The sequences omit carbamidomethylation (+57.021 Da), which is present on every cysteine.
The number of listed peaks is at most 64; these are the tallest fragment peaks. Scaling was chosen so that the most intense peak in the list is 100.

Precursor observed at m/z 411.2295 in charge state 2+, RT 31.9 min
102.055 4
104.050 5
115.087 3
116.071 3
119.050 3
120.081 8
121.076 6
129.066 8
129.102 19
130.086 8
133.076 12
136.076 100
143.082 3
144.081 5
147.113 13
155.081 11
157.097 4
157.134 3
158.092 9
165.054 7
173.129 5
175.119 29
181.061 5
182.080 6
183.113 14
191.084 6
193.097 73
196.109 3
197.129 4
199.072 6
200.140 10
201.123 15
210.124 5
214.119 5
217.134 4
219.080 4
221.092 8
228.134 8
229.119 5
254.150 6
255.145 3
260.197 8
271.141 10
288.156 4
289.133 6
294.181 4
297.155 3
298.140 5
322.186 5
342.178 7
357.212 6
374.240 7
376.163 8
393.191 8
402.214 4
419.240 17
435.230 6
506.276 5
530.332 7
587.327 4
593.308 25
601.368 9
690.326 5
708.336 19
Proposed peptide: GYAGVNLK
Match confidence: very strong, 98%
Modifications: none | Calculated monoisotopic mass: 820.4443 Da | Backbone bonds with an ion: 5 of 7 | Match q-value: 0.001 | Protein match: Regucalcin (smp-30, H8F4T3) | Protein positions: 298-305 | Species: Drosophila melanogaster | Residues the ladder does not order: G1-Y2, G4-V5
Identified fragments: 129.102 y1-H2O; 130.086 y1-NH3; 136.076 immonium Y; 147.113 y1; 193.097 a2; 221.092 b2; 228.134 internal-AGV; 260.197 y2; 271.141 internal-GVN; 342.178 internal-AGVN; 357.212 y3-NH3; 374.240 y3; 530.332 y5; 601.368 y6

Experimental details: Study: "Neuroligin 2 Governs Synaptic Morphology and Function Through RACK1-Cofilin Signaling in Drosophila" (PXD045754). Organism of origin: Drosophila melanogaster. Recorded for this sample: extract: affinity pull-down. Protease for the digest: trypsin. Instrument: Q Exactive (fragmentation by HCD).